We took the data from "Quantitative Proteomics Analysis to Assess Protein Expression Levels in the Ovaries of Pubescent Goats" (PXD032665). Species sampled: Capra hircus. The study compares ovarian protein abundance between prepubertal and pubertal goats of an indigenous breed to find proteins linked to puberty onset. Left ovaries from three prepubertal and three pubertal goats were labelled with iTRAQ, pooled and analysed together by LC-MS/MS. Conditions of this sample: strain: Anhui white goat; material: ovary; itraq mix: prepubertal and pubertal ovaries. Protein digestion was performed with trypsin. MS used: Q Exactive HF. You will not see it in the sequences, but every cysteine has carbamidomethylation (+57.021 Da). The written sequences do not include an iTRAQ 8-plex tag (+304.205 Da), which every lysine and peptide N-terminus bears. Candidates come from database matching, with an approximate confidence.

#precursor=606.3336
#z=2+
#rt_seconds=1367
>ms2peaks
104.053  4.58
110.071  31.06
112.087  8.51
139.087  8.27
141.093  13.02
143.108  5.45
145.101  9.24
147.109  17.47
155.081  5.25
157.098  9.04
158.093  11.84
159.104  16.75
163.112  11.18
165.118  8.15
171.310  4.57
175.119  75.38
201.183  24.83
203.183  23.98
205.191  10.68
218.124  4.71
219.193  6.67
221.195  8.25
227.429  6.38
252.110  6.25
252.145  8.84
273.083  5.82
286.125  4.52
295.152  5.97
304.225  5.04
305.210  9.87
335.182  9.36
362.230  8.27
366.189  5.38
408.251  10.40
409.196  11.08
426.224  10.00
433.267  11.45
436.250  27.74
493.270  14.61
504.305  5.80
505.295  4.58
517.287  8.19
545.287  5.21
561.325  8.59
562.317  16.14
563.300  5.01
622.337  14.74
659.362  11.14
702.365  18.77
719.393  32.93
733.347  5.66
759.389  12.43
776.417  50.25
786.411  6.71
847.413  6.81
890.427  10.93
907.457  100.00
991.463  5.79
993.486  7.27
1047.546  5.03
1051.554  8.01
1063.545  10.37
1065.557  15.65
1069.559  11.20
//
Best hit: MGPPVGGHR, probability 0.98
Mods: only the fixed ones
Elemental formula: C45[13C]7H86N17[15N]O13S
Intensity explained: 41%
Source protein: Heteroous nuclear ribonucleoprotein L (HNRNPL, A0A452FHY4)
Protein's organism: Capra hircus
Residues whose order the peaks leave open: P4-V5, G6-H8
Fragment ions: [(175.119, "y1"), (426.224, "y4"), (622.337, "y6"), (719.393, "y7"), (776.417, "y8"), (436.250, "b1"), (493.270, "b2"), (158.093, "y1-NH3"), (295.152, "y2-NH3"), (409.196, "y4-NH3"), (702.365, "y7-NH3"), (759.389, "y8-NH3"), (408.251, "a1"), (252.110, "int. GGH"), (104.053, "imm(M)"), (110.071, "imm(H)"), (112.087, "imm(R-NH3)"), (305.210, "tag ion")]